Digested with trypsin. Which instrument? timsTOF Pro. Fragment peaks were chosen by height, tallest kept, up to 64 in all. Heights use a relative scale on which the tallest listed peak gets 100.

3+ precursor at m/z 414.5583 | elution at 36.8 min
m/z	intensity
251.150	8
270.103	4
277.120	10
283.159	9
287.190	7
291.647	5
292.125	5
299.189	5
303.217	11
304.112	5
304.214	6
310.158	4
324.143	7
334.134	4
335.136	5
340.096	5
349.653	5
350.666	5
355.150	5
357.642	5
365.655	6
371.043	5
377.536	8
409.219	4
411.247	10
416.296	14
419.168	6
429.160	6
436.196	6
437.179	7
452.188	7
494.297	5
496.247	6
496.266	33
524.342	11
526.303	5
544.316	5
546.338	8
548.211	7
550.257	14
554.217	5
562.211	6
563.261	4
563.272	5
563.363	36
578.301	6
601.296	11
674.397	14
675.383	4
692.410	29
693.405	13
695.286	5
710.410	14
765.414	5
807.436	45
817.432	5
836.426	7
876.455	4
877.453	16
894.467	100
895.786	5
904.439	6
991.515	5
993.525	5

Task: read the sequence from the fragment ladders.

The precursor, m/z 414.5583 with charge state 3+, has neutral mass 1240.653 Da.

Stepping through the y ions from the C-terminus, beginning from water plus a proton (19.018):
y2 303.217: +284.199 = a gap, perhaps K + R
y3 416.296: +113.079 = L/I
y4 563.363: +147.067 = F
y5 692.410: +129.047 = E
y6 807.436: +115.026 = D
y7 894.467: +87.031 = S
y8 991.515: +97.048 = P
Taking the last y ion from MH+ leaves 250.15 = a gap, perhaps H + L/I

The b ladder begins at 1.007 (a proton) and is read from the N-terminus:
b2 251.150: +250.143 = a gap, perhaps H + L/I
b? 550.257: +299.107 = an open gap

Together the steps give [250.143 Da]PSDEFL[284.199 Da], with each open stretch written as its mass. L stands for leucine or isoleucine, which have the same mass.

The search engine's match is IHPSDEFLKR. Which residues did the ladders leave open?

IH weighs 250.143, for the gap of 250.143.
KR weighs 284.196, for the gap of 284.199.
Calculated mass 1240.656 Da; observed 1240.653 Da.

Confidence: 99%
Peak labels:
894.467 y7
807.436 y6
563.363 y4
496.266 y8^2+
692.410 y5
877.453 y7-NH3
416.296 y3
674.397 y5-H2O
550.257 b5
303.217 y2
277.120 internal-EF
251.150 b2
546.338 y4-NH3
437.179 internal-HPSD
429.160 internal-PSDE
991.515 y8
675.383 y5-NH3
876.455 y7-H2O